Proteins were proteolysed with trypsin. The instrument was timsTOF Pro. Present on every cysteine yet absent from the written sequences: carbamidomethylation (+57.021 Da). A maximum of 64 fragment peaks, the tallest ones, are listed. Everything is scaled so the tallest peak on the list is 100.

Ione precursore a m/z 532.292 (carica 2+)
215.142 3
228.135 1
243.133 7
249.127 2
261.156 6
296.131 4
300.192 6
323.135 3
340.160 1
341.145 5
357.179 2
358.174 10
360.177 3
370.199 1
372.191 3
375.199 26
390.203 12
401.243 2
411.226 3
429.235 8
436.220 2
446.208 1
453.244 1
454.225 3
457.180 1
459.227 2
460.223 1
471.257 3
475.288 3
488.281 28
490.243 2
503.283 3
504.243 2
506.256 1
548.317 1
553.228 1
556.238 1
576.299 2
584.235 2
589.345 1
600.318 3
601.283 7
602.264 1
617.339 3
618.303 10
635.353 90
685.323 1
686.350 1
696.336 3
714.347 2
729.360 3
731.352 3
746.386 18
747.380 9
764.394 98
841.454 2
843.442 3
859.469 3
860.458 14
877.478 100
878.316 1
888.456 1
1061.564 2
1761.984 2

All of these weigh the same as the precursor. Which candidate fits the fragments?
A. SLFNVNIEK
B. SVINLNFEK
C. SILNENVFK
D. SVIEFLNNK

Candidate D: SVIEFLNNK. Matched ions (b and y): 1 for A, 3 for B, 0 for C and 9 for D.

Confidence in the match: 0.99
Fragment annotation: 228.135 LN internal, 243.133 IE internal, 261.156 y2, 300.192 b3, 358.174 y3-NH3, 372.191 IEF-H2O internal, 375.199 y3, 390.203 IEF internal, 401.243 a4, 411.226 b4-H2O, 429.235 b4, 471.257 y4-NH3, 488.281 y4, 503.283 IEFL internal, 504.243 EFLN internal, 576.299 b5, 635.353 y5, 746.386 y6-H2O, 764.394 y6, 859.469 y7-H2O, 860.458 y7-NH3, 877.478 y7